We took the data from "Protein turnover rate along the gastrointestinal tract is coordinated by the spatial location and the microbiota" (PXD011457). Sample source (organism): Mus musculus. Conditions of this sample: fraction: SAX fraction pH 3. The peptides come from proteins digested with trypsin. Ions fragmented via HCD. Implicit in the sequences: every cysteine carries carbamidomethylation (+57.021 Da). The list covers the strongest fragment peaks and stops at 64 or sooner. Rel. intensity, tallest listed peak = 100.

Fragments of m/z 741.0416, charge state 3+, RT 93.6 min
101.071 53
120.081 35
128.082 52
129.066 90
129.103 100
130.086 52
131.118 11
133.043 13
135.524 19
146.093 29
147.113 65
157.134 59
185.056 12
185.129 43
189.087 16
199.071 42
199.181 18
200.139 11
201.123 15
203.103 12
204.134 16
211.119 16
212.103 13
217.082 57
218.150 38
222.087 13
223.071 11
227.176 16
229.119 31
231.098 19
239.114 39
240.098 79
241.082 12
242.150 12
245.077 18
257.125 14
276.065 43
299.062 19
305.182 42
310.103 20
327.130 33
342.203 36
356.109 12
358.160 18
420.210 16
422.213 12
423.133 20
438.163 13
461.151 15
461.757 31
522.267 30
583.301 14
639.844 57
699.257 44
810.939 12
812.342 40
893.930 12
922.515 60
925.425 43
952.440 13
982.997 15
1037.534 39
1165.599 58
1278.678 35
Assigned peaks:
| m/z | ion |
|---|---|
| 101.071 | a1 |
| 120.081 | Imm-F |
| 129.103 | y1-H2O |
| 130.086 | y1-NH3 |
| 147.113 | y1 |
| 189.087 | internal SE-CO |
| 199.071 | internal SE-H2O |
| 199.181 | internal LL-CO |
| 200.139 | y2-H2O |
| 201.123 | y2-NH3 |
| 217.082 | internal SE |
| 218.150 | y2 |
| 227.176 | internal LL |
| 229.119 | internal DL |
| 239.114 | b2-H2O |
| 240.098 | b2-NH3 |
| 242.150 | internal LQ |
| 245.077 | internal ED |
| 257.125 | b2 |
| 305.182 | y3 |
| 327.130 | b3-NH3 |
| 342.203 | internal DLL |
| 358.160 | internal EDL |
| 461.151 | internal SEED |
| 461.757 | y8++ |
| 583.301 | y10++ |
| 639.844 | y11++ |
| 699.257 | b6-H2O |
| 812.342 | b7-H2O |
| 922.515 | y8 |
| 925.425 | b8-H2O |
| 982.997 | y17++ |
| 1037.534 | y9 |
| 1165.599 | y10 |
| 1278.678 | y11 |
Putative peptide: QQSEEDLLLQDFSRNLSAK
Certainty: 90%
Mods: none
Molecular formula: C94H153N27O35
Bonds covered: 8 of 18
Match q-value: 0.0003
Organism: Mus musculus
Stretches of unproven order: S3-L8, F12-L16